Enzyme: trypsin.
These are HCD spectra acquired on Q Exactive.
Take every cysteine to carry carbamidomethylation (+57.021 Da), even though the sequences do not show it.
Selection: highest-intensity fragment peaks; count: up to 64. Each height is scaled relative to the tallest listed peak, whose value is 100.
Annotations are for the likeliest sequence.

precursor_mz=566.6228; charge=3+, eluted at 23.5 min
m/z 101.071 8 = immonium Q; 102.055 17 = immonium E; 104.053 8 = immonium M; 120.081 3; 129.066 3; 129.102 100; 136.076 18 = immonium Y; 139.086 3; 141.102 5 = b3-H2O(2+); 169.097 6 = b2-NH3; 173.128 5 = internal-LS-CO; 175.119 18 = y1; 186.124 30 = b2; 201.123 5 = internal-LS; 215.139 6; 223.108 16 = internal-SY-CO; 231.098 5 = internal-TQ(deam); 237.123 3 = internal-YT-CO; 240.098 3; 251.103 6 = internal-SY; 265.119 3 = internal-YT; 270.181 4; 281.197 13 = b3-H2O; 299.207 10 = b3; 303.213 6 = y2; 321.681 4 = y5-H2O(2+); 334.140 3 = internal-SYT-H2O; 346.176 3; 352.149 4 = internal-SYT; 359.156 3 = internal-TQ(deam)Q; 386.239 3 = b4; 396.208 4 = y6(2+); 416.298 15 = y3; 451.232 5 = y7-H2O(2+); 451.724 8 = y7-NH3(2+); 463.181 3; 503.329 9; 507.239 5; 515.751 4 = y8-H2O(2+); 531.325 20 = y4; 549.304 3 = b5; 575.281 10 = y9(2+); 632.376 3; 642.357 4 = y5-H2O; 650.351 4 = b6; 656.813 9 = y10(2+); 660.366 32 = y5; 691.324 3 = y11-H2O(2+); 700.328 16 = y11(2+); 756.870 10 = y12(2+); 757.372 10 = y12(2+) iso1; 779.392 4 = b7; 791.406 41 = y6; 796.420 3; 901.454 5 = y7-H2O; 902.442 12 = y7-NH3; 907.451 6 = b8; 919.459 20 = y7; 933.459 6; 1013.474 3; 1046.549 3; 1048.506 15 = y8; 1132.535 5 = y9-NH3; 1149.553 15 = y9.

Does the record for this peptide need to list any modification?
Yes, the following: deamidation on Q7.

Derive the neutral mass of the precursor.
It is 1696.847 Da, since (m/z − 1.00728) × 3 gives that value.

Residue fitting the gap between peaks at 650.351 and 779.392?
Observed difference: 129.041. Matching residue: glutamine (Q) with deamidation. Residue mass: 129.043.

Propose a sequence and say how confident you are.
GKLSYTQ(deam)QMEDLKR
Probability: 99%

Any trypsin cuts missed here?
2, on the C-terminal side of K2 and K13.

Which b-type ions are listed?
b2, b3, b4, b5, b6, b7 and b8.